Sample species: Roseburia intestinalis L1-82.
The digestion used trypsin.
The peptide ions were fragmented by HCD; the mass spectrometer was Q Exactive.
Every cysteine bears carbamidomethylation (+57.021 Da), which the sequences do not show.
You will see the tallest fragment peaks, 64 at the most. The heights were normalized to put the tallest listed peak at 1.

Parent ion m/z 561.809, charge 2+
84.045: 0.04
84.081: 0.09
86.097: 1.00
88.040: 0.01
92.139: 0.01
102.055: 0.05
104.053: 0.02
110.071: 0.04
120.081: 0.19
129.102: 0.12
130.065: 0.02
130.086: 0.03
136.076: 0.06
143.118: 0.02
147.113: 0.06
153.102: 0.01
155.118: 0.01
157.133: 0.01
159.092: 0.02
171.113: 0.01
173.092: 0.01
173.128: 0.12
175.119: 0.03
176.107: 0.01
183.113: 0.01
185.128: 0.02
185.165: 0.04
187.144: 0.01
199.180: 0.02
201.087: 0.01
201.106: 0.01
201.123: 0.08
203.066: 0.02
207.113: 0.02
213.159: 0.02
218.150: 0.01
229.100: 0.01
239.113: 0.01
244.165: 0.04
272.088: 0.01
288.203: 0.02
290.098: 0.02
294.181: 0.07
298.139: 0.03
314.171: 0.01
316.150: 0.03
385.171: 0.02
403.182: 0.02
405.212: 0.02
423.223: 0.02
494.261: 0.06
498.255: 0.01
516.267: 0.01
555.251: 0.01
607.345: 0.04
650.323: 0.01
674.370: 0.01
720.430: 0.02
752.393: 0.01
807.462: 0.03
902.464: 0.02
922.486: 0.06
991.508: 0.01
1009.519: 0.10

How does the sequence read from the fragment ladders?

For the precursor at m/z 561.809 in charge state 2+, the neutral mass is 1121.603 Da.

The y series is read from the C-terminus and starts from water plus a proton (19.018):
y1 147.113: +128.095 = K
y2 294.181: +147.068 = F
y3 423.223: +129.042 = E
y4 494.261: +71.038 = A
y5 607.345: +113.084 = L/I
y6 720.430: +113.085 = L/I
y7 807.462: +87.032 = S
y8 922.486: +115.024 = D
y9 1009.519: +87.033 = S
Between the last y ion and the whole peptide (MH+): 113.09 = L/I

b ladder from the N-terminus, baseline proton = 1.007:
b2 201.123: +200.116 = perhaps L/I + S, or T + V (order unknown)
b3 316.150: +115.027 = D
b4 403.182: +87.032 = S
b5 516.267: +113.085 = L/I

Result: ISDSLIAEFK, 1121.597 Da (calculated). The steps do not tell L from I, so the letters chosen there are not shown by the ladders.

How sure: 0.99
Explained peaks: imm(L/I) (86.10), imm(F) (120.08), a2 (173.13), y1-H2O (129.10), y9 (1009.52), imm(K-NH3) (84.08), b2 (201.12), y2 (294.18), y4 (494.26), y1 (147.11), y8 (922.49), imm(E) (102.06), y5 (607.35), imm(E-H2O) (84.05), y7 (807.46), b3-H2O (298.14), b3 (316.15), y1-NH3 (130.09), b4-H2O (385.17), b4 (403.18), y6 (720.43), int SDS (290.10), int SD (203.07), y3-H2O (405.21), y3 (423.22), int IA (185.13), b2-H2O (183.11), y9-H2O (991.51), int SDS-H2O (272.09), int IAE (314.17), int IA-CO (157.13), int AE (201.09), imm(D) (88.04), b5-H2O (498.26), int AE-CO (173.09), b5 (516.27)